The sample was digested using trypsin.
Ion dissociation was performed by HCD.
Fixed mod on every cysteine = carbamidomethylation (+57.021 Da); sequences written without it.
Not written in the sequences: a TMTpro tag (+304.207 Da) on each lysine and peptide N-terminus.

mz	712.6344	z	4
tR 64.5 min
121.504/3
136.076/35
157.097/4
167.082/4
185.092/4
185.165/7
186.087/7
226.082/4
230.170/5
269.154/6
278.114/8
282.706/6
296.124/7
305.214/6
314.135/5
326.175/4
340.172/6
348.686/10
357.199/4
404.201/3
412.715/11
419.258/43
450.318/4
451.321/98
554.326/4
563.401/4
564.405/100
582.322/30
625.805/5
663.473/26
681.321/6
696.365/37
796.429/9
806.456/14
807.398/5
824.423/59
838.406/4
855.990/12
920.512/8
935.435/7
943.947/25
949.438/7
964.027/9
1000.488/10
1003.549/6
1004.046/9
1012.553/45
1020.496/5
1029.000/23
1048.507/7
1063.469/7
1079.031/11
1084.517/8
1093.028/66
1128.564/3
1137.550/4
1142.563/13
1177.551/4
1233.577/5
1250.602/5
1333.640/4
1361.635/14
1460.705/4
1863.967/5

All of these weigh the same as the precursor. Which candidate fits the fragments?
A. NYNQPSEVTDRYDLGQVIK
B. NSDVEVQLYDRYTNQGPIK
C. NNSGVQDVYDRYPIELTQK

A. b and y ions that find a matching peak: 19 for A, 5 for B and 2 for C.

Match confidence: 0.99
Fragment assignments: imm. Y 136.076 | internal-PS-CO 157.097 | internal-PS-H2O 167.082 | internal-PS 185.092 | internal-GQ 186.087 | internal-YN 278.114 | y2++ 282.706 | internal-PSE-H2O 296.124 | whole tag 305.214 | internal-PSE 314.135 | b1+ 419.258 | y1+ 451.321 | a2+ 554.326 | y2+ 564.405 | b2+ 582.322 | y3+ 663.473 | b3+ 696.365 | a4+ 796.429 | y11++ 806.456 | b4-NH3+ 807.398 | b4+ 824.423 | y12++ 855.990 | y13++ 920.512 | b13-NH3++ 935.435 | b13++ 943.947 | y14++ 964.027 | b14++ 1000.488 | y15-H2O++ 1003.549 | y15-NH3++ 1004.046 | y15++ 1012.553 | b15-NH3++ 1020.496 | b15++ 1029.000 | b16-NH3++ 1084.517 | b16++ 1093.028 | b7+ 1137.550 | b17++ 1142.563